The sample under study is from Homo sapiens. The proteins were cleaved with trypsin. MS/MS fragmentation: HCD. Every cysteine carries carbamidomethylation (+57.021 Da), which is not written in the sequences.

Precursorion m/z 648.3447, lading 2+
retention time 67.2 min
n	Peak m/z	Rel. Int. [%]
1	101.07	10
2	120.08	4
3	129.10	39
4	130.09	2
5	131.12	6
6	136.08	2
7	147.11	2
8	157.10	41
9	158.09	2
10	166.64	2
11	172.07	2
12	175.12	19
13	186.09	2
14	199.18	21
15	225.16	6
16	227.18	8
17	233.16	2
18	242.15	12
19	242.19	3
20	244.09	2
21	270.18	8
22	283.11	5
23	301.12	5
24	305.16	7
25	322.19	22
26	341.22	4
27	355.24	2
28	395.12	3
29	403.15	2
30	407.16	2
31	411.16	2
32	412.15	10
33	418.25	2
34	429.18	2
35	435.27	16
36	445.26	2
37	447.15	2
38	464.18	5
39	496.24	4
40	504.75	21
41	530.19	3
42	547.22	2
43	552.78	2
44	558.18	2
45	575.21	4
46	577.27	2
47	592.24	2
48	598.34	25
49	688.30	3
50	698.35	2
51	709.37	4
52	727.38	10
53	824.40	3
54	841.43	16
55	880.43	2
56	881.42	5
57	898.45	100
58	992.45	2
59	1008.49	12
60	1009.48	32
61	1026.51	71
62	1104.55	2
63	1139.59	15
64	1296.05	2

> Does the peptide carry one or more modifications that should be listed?
Yes, it bears carbamylation on the N-terminus.

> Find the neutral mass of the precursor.
M = (m/z − 1.00728) × 2 = 1294.675 Da.

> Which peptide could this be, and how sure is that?
(+43.01)-LIQGNEYIFR (0.99)

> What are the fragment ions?
| m/z | ion |
|---|---|
| 101.07 | immonium Q |
| 120.08 | immonium F |
| 129.10 | a1+ |
| 136.08 | immonium Y |
| 157.10 | b1+ |
| 158.09 | y1-NH3+ |
| 172.07 | GN internal |
| 175.12 | y1+ |
| 186.09 | QG internal |
| 242.15 | IQ internal |
| 242.19 | a2+ |
| 244.09 | NE internal |
| 270.18 | b2+ |
| 283.11 | GNE-H2O internal |
| 301.12 | GNE internal |
| 305.16 | y2-NH3+ |
| 322.19 | y2+ |
| 407.16 | NEY internal |
| 418.25 | y3-NH3+ |
| 429.18 | QGNE internal |
| 435.27 | y3+ |
| 464.18 | GNEY internal |
| 504.75 | y8-H2O++ |
| 598.34 | y4+ |
| 698.35 | b6+ |
| 709.37 | y5-H2O+ |
| 727.38 | y5+ |
| 824.40 | y6-NH3+ |
| 841.43 | y6+ |
| 880.43 | y7-H2O+ |
| 881.42 | y7-NH3+ |
| 898.45 | y7+ |
| 1008.49 | y8-H2O+ |
| 1009.48 | y8-NH3+ |
| 1026.51 | y8+ |
| 1139.59 | y9+ |

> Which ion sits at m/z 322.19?
That peak, m/z 322.19, is y2+: the last 2 residues (FR), charge 1+.

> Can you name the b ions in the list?
b1, b2 and b6.